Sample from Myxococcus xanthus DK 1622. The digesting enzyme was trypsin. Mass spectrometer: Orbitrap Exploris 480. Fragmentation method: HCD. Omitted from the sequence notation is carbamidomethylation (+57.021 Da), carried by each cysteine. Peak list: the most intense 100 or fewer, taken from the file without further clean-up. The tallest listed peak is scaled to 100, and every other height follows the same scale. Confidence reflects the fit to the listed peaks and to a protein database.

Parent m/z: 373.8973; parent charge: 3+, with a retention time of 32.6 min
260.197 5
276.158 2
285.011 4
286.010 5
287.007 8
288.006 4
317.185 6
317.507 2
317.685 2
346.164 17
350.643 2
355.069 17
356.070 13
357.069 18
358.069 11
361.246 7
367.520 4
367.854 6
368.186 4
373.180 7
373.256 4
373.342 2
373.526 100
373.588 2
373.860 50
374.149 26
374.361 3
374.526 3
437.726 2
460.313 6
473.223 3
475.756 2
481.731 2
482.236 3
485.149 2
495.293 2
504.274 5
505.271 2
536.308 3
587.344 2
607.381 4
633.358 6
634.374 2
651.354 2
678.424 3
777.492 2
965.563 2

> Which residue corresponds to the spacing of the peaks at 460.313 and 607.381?
Observed 147.068, residue mass 147.068, matched to phenylalanine (F).

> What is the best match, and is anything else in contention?
GTALVAFVTLK (0.99)

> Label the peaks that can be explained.
361.246 -> y3 | 460.313 -> y4 | 260.197 -> y2 | 607.381 -> y5 | 678.424 -> y6 | 777.492 -> y7 | 495.293 -> b6-H2O

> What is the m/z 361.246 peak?
Peak m/z 361.246 -> y3: the last 3 residues (TLK), charge 1+.

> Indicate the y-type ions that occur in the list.
y2, y3, y4, y5, y6 and y7.

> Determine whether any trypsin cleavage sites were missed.
Zero missed sites.